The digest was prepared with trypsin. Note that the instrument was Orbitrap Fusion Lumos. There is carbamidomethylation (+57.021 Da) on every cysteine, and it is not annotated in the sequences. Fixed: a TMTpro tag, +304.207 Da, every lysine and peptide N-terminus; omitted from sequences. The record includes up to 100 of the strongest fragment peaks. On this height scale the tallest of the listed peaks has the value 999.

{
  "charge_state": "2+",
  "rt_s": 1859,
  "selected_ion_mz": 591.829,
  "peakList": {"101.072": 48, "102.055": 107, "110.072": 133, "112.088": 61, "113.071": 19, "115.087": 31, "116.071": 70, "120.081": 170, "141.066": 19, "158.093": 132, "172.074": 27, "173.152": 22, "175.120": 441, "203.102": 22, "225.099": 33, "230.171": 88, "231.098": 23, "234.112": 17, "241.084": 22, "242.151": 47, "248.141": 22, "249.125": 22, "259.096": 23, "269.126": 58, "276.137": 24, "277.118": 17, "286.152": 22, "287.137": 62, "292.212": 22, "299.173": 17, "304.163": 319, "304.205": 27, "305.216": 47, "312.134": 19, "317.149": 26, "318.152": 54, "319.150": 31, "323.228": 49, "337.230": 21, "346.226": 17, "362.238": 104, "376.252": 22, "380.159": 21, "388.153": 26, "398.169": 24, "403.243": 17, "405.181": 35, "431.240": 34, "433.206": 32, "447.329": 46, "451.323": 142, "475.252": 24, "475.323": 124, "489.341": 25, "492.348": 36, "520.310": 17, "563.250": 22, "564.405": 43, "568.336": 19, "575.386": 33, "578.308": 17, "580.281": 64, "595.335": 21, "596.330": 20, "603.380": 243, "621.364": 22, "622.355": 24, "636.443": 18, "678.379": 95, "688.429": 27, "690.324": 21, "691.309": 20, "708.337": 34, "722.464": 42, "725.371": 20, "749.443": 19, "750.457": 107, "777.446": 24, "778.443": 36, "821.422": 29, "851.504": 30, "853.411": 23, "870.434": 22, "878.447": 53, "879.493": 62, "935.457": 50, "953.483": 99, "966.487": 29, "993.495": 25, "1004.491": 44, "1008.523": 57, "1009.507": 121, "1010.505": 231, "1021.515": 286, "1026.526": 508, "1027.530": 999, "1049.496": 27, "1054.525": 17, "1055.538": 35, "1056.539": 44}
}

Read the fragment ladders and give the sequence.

Neutral mass 1181.643 Da (precursor m/z 591.829, 2+).

The y-ion series, read from the C-terminus, with a start of 19.018 (water plus a proton):
y1 175.120: +156.102 = R
y2 304.163: +129.043 = E
y3 433.206: +129.043 = E
y4 580.281: +147.075 = F
y5 708.337: +128.056 = Q
y6 821.422: +113.085 = L/I
The last y ion falls 361.23 short of MH+, which corresponds to G with the terminal +304.21

Take a proton (1.007) as the start and read the b series from the N-terminus:
b1 362.238: +361.231 = G with the terminal +304.21
b2 475.323: +113.085 = L/I
b3 603.380: +128.057 = Q
b4 750.457: +147.077 = F
b5 879.493: +129.036 = E
b6 1008.523: +129.030 = E
From: last b ion; to: whole peptide (MH+ - H2O); difference: 156.12 = R

Match = GLQFEER, mass (calc.) = 1181.637 Da. The ladders do not distinguish L from I.

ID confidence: 0.99
Fragment annotation:
- imm(Q), 101.072
- imm(E), 102.055
- imm(R-NH3), 112.088
- imm(F), 120.081
- y1-NH3, 158.093
- y1, 175.120
- y2-H2O, 286.152
- y2-NH3, 287.137
- y2, 304.163
- whole tag, 305.216
- b1, 362.238
- int QFE, 405.181
- y3, 433.206
- a2, 447.329
- b2, 475.323
- y4-NH3, 563.250
- a3, 575.386
- y4, 580.281
- b3, 603.380
- y5-H2O, 690.324
- y5-NH3, 691.309
- y5, 708.337
- b4, 750.457
- y6, 821.422
- a5, 851.504
- b5, 879.493
- b6, 1008.523